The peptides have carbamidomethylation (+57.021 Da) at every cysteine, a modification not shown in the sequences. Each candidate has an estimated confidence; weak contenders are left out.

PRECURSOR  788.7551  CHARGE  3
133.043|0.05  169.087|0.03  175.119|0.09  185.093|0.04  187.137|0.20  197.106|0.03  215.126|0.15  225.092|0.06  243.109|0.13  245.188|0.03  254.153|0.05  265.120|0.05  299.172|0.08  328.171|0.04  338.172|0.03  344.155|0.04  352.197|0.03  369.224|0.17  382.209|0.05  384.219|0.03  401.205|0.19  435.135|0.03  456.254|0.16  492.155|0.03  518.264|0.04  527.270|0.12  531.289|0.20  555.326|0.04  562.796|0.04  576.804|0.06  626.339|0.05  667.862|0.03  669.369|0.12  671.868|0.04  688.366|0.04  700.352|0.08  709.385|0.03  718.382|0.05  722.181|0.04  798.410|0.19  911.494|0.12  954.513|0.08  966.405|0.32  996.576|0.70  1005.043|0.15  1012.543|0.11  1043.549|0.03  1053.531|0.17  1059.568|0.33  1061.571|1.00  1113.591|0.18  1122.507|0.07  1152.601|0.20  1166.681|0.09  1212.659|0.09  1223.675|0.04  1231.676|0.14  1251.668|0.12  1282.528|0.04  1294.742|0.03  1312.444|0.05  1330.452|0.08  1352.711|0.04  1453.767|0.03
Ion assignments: y1 at 175.119, int(SP) at 185.093, b3-H2O at 338.172, y3-NH3 at 352.197, y3 at 369.224, y4 at 456.254, b10-H2O++ at 518.264, b10++ at 527.270, y5 at 555.326, b11++ at 576.804, b12++ at 626.339, b13-H2O++ at 667.862, y6 at 669.369, b14-H2O++ at 718.382, y7 at 798.410, y8 at 911.494, y18++ at 954.513, y19++ at 1005.043, y9 at 1012.543, b10 at 1053.531, y10 at 1113.591, b11 at 1152.601, y11 at 1212.659, a12 at 1223.675, b12 at 1251.668, b13 at 1352.711, b14 at 1453.767
Assignment: [+26.0157]-DTLTSRPAQGVVTTLENVSPPR 0.75
Measured neutral mass: 2363.243 Da

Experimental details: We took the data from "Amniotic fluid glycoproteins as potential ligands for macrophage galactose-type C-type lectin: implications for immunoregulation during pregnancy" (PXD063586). Source organism: Homo sapiens. The sample: material: amniotic fluid. The digesting enzyme was trypsin. MS/MS acquired on Orbitrap Exploris 480.